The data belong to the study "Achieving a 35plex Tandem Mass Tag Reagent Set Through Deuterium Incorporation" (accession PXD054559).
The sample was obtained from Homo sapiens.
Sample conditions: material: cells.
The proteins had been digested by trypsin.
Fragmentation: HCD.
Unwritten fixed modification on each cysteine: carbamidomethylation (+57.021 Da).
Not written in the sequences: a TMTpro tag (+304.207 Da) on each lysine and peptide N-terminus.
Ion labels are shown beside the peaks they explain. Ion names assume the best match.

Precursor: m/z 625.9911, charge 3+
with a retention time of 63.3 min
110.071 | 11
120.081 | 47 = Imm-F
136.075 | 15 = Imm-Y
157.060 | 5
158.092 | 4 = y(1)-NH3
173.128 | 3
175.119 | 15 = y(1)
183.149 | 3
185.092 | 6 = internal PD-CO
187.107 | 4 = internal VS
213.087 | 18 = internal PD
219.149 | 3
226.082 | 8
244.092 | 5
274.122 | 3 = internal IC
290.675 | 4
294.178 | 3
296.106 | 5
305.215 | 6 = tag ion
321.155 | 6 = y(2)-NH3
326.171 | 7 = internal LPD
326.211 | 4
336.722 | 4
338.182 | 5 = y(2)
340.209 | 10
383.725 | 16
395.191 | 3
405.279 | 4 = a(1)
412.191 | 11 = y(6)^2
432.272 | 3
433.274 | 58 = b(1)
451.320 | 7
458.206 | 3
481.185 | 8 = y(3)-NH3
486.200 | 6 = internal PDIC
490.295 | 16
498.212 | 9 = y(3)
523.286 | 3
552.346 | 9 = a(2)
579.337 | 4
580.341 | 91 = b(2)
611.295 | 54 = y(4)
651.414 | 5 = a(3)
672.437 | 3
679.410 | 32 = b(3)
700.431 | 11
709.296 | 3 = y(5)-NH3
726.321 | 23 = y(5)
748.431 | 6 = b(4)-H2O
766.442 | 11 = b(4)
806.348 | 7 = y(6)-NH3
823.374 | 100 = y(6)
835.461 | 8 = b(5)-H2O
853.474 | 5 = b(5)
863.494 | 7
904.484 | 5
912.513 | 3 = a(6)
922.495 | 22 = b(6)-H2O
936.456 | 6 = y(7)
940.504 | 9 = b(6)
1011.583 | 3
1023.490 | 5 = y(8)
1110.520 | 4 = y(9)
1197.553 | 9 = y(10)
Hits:
- QFVSSSLPDICYR	99%
Mods: only the fixed ones
Molecular formula: C77[13C]7H131N19[15N]2O25S
Mass error: -0.3 ppm
Backbone bonds with an ion: 12 of 12
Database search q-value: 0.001
From protein: CCHC-type zinc finger nucleic acid binding protein (CNBP, P62633)
Measured neutral mass: 1874.951 Da
Order taken from the database: none